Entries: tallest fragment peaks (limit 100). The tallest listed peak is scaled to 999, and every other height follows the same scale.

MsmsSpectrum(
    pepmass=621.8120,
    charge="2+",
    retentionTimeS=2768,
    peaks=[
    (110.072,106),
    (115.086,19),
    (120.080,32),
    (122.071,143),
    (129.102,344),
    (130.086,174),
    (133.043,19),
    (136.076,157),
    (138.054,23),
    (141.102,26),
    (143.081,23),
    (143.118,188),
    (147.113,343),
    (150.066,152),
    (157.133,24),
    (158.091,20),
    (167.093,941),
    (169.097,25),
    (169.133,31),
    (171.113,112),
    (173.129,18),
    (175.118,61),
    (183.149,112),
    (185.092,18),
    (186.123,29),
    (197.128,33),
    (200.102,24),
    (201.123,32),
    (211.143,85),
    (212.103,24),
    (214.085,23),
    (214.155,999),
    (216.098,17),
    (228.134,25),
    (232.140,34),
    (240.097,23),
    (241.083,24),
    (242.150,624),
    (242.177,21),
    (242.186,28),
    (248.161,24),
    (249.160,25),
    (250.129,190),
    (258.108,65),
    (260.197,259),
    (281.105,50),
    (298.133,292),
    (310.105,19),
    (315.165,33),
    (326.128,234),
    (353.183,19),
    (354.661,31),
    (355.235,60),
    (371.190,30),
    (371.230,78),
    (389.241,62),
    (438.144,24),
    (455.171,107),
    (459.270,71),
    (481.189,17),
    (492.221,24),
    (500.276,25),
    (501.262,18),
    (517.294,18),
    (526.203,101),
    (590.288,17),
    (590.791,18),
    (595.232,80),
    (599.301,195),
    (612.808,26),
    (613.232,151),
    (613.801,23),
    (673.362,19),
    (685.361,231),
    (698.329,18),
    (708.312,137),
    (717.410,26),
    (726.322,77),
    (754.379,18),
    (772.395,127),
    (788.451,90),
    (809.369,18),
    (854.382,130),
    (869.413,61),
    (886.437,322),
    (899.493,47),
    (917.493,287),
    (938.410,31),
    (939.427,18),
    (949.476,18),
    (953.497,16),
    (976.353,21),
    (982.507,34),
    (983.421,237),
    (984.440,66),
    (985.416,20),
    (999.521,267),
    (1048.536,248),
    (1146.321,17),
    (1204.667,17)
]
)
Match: H[Carbamidomethyl]MEASLQELK (0.50) or [Carbamidomethyl]-HMEASLQELK (0.35)
Same sequence; the site is what is uncertain.
Source protein: Insulin-like growth factor-binding protein 5 (IGFBP5, P24593)
Protein's organism: Homo sapiens
Peaks accounted for (first sequence): 147.113 y1, 260.197 y2, 389.241 y3, 517.294 y4, 717.410 y6, 788.451 y7, 917.493 y8, 1048.536 y9, 326.128 b2, 455.171 b3, 526.203 b4, 613.232 b5, 726.322 b6, 854.382 b7, 983.421 b8, 492.221 b8++, 129.102 y1-H2O, 130.086 y1-NH3, 242.186 y2-H2O, 371.230 y3-H2O, 500.276 y4-NH3, 899.493 y8-H2O, 595.232 b5-H2O, 708.312 b6-H2O, 354.661 b6-H2O++, 167.093 a1, 298.133 a2, 698.329 a6, 612.808 prec-H2O++, 173.129 SL-CO internal, 201.123 SL internal, 214.155 LQ-CO internal, 240.097 QE-H2O internal, 242.150 LQ internal, 258.108 QE internal, 353.183 LQE-H2O internal, 371.190 LQE internal, 110.072 immonium H

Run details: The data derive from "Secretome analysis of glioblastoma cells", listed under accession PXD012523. Organism of origin: Homo sapiens. Conditions of this sample: strain: LN308 glioblastoma cell line; material: conditioned medium (secretome); medium: serum-free DMEM; extract: ethanol-precipitated proteins, tryptic digest. The peptides result from digestion with trypsin. Peptides were fragmented with HCD and the spectra were recorded on Q Exactive.